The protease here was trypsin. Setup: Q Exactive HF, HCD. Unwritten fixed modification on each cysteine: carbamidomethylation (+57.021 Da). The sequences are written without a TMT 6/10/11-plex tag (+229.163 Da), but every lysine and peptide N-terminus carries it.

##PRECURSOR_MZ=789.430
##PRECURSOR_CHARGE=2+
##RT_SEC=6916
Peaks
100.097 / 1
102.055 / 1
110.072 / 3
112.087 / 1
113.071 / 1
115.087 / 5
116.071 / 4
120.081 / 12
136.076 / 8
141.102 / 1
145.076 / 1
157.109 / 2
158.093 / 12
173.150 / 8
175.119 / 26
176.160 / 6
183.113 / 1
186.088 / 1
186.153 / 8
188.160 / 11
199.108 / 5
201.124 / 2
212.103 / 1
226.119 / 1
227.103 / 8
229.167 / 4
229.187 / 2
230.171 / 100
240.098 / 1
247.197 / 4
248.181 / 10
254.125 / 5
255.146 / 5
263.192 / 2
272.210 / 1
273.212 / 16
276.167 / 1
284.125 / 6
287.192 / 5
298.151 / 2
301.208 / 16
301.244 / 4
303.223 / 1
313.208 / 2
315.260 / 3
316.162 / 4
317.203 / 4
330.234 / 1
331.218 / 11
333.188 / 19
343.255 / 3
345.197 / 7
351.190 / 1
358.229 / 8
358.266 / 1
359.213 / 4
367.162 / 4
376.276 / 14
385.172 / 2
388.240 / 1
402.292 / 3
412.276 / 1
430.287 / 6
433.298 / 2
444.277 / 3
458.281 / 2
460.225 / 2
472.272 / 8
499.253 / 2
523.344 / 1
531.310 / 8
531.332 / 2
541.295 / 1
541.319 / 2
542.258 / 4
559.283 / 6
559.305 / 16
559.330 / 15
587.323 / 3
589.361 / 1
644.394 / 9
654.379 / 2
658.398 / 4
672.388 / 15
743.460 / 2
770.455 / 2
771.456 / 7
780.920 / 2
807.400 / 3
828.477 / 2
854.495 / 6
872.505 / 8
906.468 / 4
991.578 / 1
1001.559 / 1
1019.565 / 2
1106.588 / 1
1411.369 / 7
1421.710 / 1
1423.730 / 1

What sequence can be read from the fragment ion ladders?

Precursor m/z 789.430, charge 2+, neutral mass 1576.845 Da.

y ions in order from the C-terminus, measured from water plus a proton (19.018):
y1 175.119: +156.101 = R
y2 276.167: +101.048 = T
y3 333.188: +57.021 = G
y5 559.283: +226.095 = a gap that could be E + P
y7 807.400: +248.117 = a gap that could be F + T
y8 906.468: +99.068 = V
y10 1106.588: +200.120 = a gap that could be L/I + S, or T + V
MH+ - last y ion: 471.26 = a gap that could be N + Q, after taking off the terminal +229.16

b series, read from the N-terminus, beginning at a proton (1.007):
b1 301.208: +300.201 = A with the terminal +229.16
b2 358.229: +57.021 = G
b3 472.272: +114.043 = N
b4 559.305: +87.033 = S
b5 672.388: +113.083 = L/I
b6 771.456: +99.068 = V
b7 872.505: +101.049 = T
b8 1019.565: +147.060 = F

These singly charged ions give only part of the sequence: AGNSLVTF(226.095 Da)GTR. Each L may be isoleucine.

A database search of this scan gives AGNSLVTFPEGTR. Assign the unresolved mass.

Gap 226.095 -> PE (226.095)
Calculated mass 1576.841 Da; observed 1576.845 Da.

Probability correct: 0.99
Peak identities:
230.171 → whole tag
175.119 → y1
333.188 → y3
273.212 → a1
301.208 → b1
559.305 → b4
672.388 → b5
120.081 → F immonium
158.093 → y1-17
644.394 → a5
358.229 → b2
531.310 → a4
472.272 → b3
872.505 → b7
771.456 → b6
284.125 → int. PEG
559.283 → y5
854.495 → b7-18
906.468 → y8
542.258 → y5-17
316.162 → y3-17
807.400 → y7
444.277 → a3
654.379 → b5-18
743.460 → a6
780.920 → precursor-17^2
1019.565 → b8
157.109 → y1-18
385.172 → int. PEGT
112.087 → R-17 immonium
102.055 → E immonium
1106.588 → y10
1001.559 → b8-18
330.234 → a2
541.295 → b4-18
276.167 → y2
991.578 → a8